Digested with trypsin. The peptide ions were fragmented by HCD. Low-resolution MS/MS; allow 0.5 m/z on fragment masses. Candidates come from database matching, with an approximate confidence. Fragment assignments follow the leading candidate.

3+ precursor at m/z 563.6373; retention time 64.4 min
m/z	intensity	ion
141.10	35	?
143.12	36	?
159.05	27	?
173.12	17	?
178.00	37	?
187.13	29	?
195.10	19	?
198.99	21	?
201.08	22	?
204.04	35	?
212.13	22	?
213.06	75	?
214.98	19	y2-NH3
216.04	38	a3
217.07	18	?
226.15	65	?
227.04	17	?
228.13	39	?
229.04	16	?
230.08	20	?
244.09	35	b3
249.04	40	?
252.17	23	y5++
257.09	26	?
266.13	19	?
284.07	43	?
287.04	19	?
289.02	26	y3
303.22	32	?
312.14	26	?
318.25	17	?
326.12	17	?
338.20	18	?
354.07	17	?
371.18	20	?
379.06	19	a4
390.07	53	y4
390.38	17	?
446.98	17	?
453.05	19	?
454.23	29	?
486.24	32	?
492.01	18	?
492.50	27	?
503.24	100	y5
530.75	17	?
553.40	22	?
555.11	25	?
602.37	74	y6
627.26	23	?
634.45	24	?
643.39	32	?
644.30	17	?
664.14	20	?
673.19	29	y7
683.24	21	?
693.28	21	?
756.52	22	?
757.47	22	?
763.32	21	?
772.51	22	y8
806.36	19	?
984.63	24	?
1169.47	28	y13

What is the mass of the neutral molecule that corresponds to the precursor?
Subtract 1.00728 from the m/z and multiply the result by 3: 1687.890 Da.

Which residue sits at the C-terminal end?
Arginine, i.e. R.

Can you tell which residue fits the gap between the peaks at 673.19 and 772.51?
With a residue mass of 99.07, valine (V) matches the gap of 99.32.

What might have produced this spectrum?
GSVYIGGAPDVAVLTGGR [0.99]

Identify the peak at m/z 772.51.
What appears at m/z 772.51 is y8, namely the last 8 residues (VAVLTGGR), charge 1+.

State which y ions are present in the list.
y3, y4, y5, y6, y7, y8 and y13.